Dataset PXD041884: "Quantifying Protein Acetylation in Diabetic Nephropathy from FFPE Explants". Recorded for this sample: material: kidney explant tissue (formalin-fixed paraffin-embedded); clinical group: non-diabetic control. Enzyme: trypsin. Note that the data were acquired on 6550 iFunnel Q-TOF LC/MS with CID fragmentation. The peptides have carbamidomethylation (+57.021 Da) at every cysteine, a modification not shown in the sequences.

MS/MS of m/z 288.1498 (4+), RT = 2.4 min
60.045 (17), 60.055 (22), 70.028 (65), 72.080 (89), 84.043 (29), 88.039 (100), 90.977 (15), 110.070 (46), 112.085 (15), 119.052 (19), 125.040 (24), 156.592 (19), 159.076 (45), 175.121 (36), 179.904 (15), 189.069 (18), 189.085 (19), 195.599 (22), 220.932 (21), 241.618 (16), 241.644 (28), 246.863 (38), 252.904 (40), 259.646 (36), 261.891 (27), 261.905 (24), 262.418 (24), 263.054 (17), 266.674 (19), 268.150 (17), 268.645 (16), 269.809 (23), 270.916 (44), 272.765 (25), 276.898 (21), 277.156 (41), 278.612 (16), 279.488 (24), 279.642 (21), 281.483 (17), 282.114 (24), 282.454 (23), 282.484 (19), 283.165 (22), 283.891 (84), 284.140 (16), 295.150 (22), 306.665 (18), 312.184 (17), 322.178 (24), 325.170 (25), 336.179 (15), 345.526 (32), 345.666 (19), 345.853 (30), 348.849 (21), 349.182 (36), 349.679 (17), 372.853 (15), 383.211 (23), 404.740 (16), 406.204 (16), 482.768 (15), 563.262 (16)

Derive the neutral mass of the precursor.
(m/z − 1.00728) × 4 = 1148.570 Da.

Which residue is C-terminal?
Arginine, i.e. R.

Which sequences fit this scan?
DAHKSEVAHR
Confidence: 0.99

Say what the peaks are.
immonium S at 60.05 | immonium V at 72.08 | immonium E-H2O at 84.04 | a1 at 88.04 | immonium H at 110.07 | y2²⁺ at 156.59 | a2 at 159.08 | y1 at 175.12 | y4²⁺ at 241.64 | prec-NH3⁴⁺ at 283.89 | prec-NH3⁴⁺ iso1 at 284.14 | y2-NH3 at 295.15 | y9³⁺ at 345.53 | y6²⁺ at 349.68 | y3 at 383.21

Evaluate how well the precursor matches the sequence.
Referenced to the computed m/z of 288.1494, the error is +1.2 ppm.

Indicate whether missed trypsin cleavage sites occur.
Missed cleavage count: 1; located after K4.

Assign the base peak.
The peak at m/z 88.039 comes from a1, that is, the first residue (D), charge 1+, minus CO.